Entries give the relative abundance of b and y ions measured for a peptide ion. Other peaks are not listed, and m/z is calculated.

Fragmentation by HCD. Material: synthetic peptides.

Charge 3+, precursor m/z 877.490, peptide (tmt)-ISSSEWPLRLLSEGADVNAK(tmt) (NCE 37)
343.254 ... 79 "b1"
376.276 ... 86 "y1"
430.286 ... 27 "b2"
447.313 ... 43 "y2"
517.318 ... 12 "b3"
561.356 ... 52 "y3"
604.350 ... 18 "b4"
643.359 ... 33 "b9^2"
660.424 ... 94 "y4"
699.901 ... 8 "b10^2"
733.393 ... 100 "b5"
751.430 ... 9 "y12^2"
756.443 ... 8 "b11^2"
775.451 ... 21 "y5"
799.959 ... 9 "b12^2"
846.488 ... 9 "y6"
856.499 ... 33 "y14^2"
864.480 ... 27 "b13^2"
892.991 ... 10 "b14^2"
903.510 ... 42 "y7"
919.472 ... 76 "b6"
928.509 ... 8 "b15^2"
949.539 ... 55 "y15^2"
986.023 ... 82 "b16^2"
1014.060 ... 5 "y16^2"
1032.552 ... 13 "y8"
1035.557 ... 7 "b17^2"
1057.576 ... 7 "y17^2"
1092.578 ... 21 "b18^2"
1101.092 ... 9 "y18^2"
1119.584 ... 24 "y9"
1128.097 ... 9 "b19^2"
1129.609 ... 4 "b8"
1144.608 ... 45 "y19^2"
1232.668 ... 8 "y10"
1345.752 ... 9 "y11"

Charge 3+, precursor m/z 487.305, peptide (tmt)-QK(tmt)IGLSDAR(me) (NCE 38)
189.135 ... 24 "y1"
260.172 ... 100 "y2"
358.247 ... 8 "b2^2"
414.789 ... 4 "b3^2"
443.300 ... 6 "b4^2"
499.842 ... 5 "b5^2"
543.358 ... 5 "b6^2"
600.871 ... 83 "b7^2"
632.336 ... 6 "y6"
636.390 ... 4 "b8^2"
745.420 ... 4 "y7"

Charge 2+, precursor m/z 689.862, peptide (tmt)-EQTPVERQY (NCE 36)
182.081 ... 9 "y1"
310.140 ... 7 "y2"
359.213 ... 47 "b1"
466.241 ... 39 "y3"
487.271 ... 51 "b2"
535.296 ... 65 "b7^2"
588.319 ... 100 "b3"
595.283 ... 7 "y4"
599.325 ... 18 "b8^2"
685.372 ... 5 "b4"
694.352 ... 7 "y5"
784.440 ... 60 "b5"
791.405 ... 63 "y6"
892.452 ... 28 "y7"
913.483 ... 54 "b6"
1020.511 ... 46 "y8"
1069.584 ... 2 "b7"

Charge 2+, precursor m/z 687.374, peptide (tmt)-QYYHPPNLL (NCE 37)
245.186 ... 2 "y2"
358.229 ... 36 "b1"
359.229 ... 6 "y3"
411.211 ... 25 "b4^2"
456.282 ... 20 "y4"
459.737 ... 5 "b5^2"
521.292 ... 61 "b2"
553.334 ... 96 "y5"
565.285 ... 17 "b7^2"
621.827 ... 4 "b8^2"
684.355 ... 100 "b3"
690.393 ... 1 "y6"
821.414 ... 58 "b4"

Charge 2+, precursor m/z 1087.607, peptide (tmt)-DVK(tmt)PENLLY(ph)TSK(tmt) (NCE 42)
345.197 ... 100 "b1"
376.276 ... 51 "y1"
444.266 ... 43 "b2"
463.308 ... 48 "y2"
564.355 ... 47 "y3"
571.335 ... 16 "b6^2"
627.877 ... 17 "b7^2"
684.419 ... 9 "b8^2"
801.523 ... 88 "b3"
805.933 ... 5 "b9^2"
807.385 ... 21 "y4"
865.978 ... 3 "y10^2"
915.513 ... 4 "y11^2"
920.469 ... 11 "y5"
1027.619 ... 11 "b5"
1033.553 ... 8 "y6"
1141.662 ... 22 "b6"
1147.596 ... 6 "y7"
1254.746 ... 8 "b7"
1367.830 ... 6 "b8"
1373.692 ... 16 "y9"

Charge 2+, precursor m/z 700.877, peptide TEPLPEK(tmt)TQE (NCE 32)
231.098 ... 15 "b2"
328.150 ... 7 "b3"
441.234 ... 3 "b4"
480.764 ... 51 "y6^2"
512.797 ... 2 "b7^2"
537.306 ... 4 "y7^2"
585.832 ... 13 "y8^2"
734.425 ... 9 "y4"
863.467 ... 5 "y5"
960.520 ... 100 "y6"
1024.588 ... 2 "b7"
1073.604 ... 4 "y7"
1170.657 ... 19 "y8"

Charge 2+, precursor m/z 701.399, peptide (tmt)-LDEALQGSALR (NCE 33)
175.119 ... 88 "y1"
288.203 ... 5 "y2"
343.254 ... 47 "b1"
359.240 ... 6 "y3"
446.272 ... 4 "y4"
458.281 ... 100 "b2"
503.294 ... 17 "y5"
587.324 ... 38 "b3"
631.352 ... 18 "y6"
658.361 ... 53 "b4"
744.436 ... 16 "y7"
771.445 ... 50 "b5"
815.473 ... 34 "y8"
899.504 ... 24 "b6"
944.516 ... 66 "y9"
956.525 ... 10 "b7"
1043.557 ... 14 "b8"
1059.543 ... 42 "y10"
1114.594 ... 22 "b9"
1227.678 ... 23 "b10"

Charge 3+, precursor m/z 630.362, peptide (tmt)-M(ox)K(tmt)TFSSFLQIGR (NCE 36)
175.119 ... 82 "y1"
232.140 ... 18 "y2"
345.224 ... 14 "y3"
367.735 ... 7 "b2^2"
418.259 ... 11 "b3^2"
473.283 ... 21 "y4"
491.793 ... 11 "b4^2"
535.309 ... 11 "b5^2"
578.825 ... 32 "b6^2"
586.367 ... 32 "y5"
652.360 ... 50 "b7^2"
708.902 ... 29 "b8^2"
733.436 ... 25 "y6"
756.940 ... 100 "y11^2"
772.931 ... 29 "b9^2"
820.468 ... 46 "y7"
857.984 ... 11 "b11^2"
907.500 ... 71 "y8"
1054.568 ... 71 "y9"
1155.616 ... 39 "y10"
1156.644 ... 21 "b6"
1303.712 ... 4 "b7"
1512.874 ... 32 "y11"

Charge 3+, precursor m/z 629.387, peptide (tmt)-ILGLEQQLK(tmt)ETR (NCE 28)
175.119 ... 20 "y1"
276.167 ... 100 "y2"
343.254 ... 28 "b1"
381.737 ... 3 "y4^2"
405.209 ... 2 "y3"
438.279 ... 4 "y5^2"
502.309 ... 4 "y6^2"
566.338 ... 66 "y7^2"
630.859 ... 2 "y8^2"
741.476 ... 6 "b9^2"
755.486 ... 14 "b5"
762.467 ... 2 "y4"
772.454 ... 17 "y11^2"
805.998 ... 54 "b10^2"
856.522 ... 13 "b11^2"
883.545 ... 2 "b6"

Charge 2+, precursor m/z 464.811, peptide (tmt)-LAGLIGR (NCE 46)
175.119 ... 53 "y1"
232.140 ... 13 "y2"
343.254 ... 25 "b1"
345.224 ... 8 "y3"
414.291 ... 25 "b2"
458.309 ... 3 "y4"
471.313 ... 100 "b3"
515.330 ... 7 "y5"
584.397 ... 32 "b4"
586.367 ... 16 "y6"
697.481 ... 2 "b5"